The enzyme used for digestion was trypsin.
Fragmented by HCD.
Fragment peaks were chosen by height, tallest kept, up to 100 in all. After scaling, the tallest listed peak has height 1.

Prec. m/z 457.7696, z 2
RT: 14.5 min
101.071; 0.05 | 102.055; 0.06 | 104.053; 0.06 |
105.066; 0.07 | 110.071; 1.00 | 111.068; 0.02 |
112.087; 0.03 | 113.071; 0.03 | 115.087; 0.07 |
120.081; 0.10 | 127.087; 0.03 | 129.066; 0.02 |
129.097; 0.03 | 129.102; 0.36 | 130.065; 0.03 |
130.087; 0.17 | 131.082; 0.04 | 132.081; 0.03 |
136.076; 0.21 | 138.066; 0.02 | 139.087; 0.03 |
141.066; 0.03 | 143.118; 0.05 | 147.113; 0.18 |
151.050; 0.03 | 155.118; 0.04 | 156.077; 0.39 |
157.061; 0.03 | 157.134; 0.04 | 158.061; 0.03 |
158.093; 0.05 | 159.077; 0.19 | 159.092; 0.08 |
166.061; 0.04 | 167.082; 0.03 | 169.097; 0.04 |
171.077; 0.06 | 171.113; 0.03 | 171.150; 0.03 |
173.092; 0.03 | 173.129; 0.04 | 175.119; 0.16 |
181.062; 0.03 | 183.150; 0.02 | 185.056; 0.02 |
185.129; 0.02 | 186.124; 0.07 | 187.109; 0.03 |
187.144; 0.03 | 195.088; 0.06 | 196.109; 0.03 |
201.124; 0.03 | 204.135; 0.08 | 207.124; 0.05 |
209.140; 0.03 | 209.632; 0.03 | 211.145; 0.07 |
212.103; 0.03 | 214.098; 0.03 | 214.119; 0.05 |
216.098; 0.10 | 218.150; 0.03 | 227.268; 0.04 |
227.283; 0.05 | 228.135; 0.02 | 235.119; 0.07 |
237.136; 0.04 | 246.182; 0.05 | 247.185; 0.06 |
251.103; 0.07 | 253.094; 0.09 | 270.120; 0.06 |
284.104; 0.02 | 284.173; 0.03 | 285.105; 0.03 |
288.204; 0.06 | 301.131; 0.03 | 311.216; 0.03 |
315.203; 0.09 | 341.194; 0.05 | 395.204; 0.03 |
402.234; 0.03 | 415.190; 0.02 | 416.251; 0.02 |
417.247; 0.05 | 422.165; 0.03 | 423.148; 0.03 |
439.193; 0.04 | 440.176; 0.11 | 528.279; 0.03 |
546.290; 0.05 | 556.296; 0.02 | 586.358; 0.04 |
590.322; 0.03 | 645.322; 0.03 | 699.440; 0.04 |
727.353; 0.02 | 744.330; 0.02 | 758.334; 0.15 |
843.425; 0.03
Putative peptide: SQIGLTPAK
Estimated probability: 80%
Also possible: nothing close
Annotation:
147.113: y1
218.150: y2
315.203: y3
416.251: y4
586.358: y6
699.440: y7
216.098: b2
129.102: y1-H2O
130.087: y1-NH3
201.124: y2-NH3
101.071: imm(Q)